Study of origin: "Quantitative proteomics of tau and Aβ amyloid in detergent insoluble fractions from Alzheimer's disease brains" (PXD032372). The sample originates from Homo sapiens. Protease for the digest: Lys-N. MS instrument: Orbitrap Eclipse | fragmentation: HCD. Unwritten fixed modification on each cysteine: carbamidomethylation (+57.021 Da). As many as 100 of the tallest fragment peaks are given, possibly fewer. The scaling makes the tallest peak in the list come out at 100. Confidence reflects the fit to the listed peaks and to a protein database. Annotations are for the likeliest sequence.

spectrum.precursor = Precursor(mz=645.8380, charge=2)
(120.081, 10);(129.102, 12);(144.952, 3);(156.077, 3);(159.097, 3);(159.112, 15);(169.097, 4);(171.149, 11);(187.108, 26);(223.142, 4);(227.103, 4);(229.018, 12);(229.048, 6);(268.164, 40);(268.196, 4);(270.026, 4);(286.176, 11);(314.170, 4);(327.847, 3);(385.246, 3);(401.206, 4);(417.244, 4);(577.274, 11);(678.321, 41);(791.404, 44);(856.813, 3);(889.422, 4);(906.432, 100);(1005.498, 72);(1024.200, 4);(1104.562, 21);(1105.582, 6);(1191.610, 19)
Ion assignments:
159.112: a2
169.097: b2-H2O
187.108: b2
268.164: b3-H2O
286.176: b3
314.170: internal VVD
385.246: b4
417.244: y3
577.274: y4
678.321: y5
791.404: y6
906.432: y7
1005.498: y8
1104.562: y9
1191.610: y10
Peptide: VSVVDLTCRLE
Chance of being right: 99%
Alternatives: none
Formula: C54H95N15O19S; Theoretical neutral mass: 1289.6649 Da; Precursor error: -2.7 ppm; Intensity explained: 81%; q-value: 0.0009; Taxon: Homo sapiens; Termini: one end was not made by the enzyme